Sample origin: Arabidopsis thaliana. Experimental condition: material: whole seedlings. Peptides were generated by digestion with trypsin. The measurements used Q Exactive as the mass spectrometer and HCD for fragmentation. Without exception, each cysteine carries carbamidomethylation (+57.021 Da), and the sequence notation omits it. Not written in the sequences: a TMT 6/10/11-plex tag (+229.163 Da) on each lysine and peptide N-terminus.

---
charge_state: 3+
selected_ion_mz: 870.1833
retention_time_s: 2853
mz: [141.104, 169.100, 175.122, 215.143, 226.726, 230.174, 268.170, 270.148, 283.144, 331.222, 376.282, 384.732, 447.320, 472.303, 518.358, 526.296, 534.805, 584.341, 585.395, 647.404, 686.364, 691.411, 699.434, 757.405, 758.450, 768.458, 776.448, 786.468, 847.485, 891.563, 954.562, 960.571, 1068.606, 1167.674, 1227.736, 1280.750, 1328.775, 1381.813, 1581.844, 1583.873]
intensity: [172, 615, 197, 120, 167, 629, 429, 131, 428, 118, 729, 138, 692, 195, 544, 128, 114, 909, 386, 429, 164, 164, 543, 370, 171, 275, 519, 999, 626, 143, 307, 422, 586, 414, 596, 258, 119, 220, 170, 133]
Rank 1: ELINSPANVLTPAVLAEEAAK
Estimated probability: 0.99
Alternatives: none
Modifications: only the fixed ones | Molecular formula: C111[13C]8H200N26[15N]2O36 | Monoisotopic mass: 2607.4889 Da | Precursor mass error: +15.0 ppm | Explained intensity: 79% | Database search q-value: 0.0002 | Measured neutral mass: 2607.528 Da
Assigned peaks: y1 = 376.282, y2 = 447.320, y3 = 518.358, y4 = 647.404, y5 = 776.448, y6 = 847.485, y7 = 960.571, y10 = 1227.736, y11 = 1328.775, b2 = 472.303, b3 = 585.395, b4 = 699.434, b5 = 786.468, b7 = 954.562, b8 = 1068.606, b9 = 1167.674, b10 = 1280.750, b11 = 1381.813, b5-18 = 768.458, a1 = 331.222, int PA-28 = 141.104, int PA = 169.100, int LT = 215.143, int PAV = 268.170, int TPA = 270.148, int PAN = 283.144, whole tag = 230.174